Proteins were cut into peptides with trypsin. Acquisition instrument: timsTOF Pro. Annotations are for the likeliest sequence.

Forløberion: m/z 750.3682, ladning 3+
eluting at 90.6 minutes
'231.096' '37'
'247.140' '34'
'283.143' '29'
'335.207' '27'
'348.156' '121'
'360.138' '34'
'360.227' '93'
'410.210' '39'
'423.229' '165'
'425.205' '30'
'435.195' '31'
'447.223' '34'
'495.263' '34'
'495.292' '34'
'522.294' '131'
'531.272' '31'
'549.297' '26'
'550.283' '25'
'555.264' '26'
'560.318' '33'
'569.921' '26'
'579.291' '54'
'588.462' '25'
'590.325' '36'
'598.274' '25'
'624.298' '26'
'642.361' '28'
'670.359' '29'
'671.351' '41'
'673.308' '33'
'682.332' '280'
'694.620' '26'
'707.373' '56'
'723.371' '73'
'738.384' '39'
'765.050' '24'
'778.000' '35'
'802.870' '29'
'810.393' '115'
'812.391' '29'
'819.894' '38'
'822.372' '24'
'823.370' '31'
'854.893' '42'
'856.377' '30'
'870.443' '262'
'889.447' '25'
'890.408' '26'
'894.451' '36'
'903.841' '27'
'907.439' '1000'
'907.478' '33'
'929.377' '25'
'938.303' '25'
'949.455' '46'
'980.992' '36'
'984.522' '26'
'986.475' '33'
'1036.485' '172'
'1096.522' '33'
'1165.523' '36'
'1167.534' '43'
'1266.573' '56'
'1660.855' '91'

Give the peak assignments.
423.229: y3 +TFR
522.294: y4 +V
682.332: y5 +C[Carbamidomethyl]
810.393: y6 +Q
907.439: y7 +P
1036.485: y8 +E
1165.523: y9 +E
1266.573: y10 +T
247.140: b2 +VF
360.227: b3 +L
670.359: b5 +YF
870.443: b7 +AE
889.447: y7-H2O
890.408: y7-NH3
854.893: y14-H2O++
642.361: a5
231.096: int(TE)
348.156: int(FAE)
360.138: int(TEE)

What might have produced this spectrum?
VFLYFAEITEEPQC[Carbamidomethyl]VTFR, very strong, 99%

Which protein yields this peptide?
Complement C4 (LOC106612870, A0A1S3T028, Salmo salar), residues 1496 to 1513 (other genes whose proteins hold it: 1).

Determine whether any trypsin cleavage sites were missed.
No site was missed.

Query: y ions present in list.
y3, y4, y5, y6, y7, y8, y9 and y10.

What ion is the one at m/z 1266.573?
For m/z 1266.573, the assignment is y10: the last 10 residues (TEEPQCVTFR), charge 1+.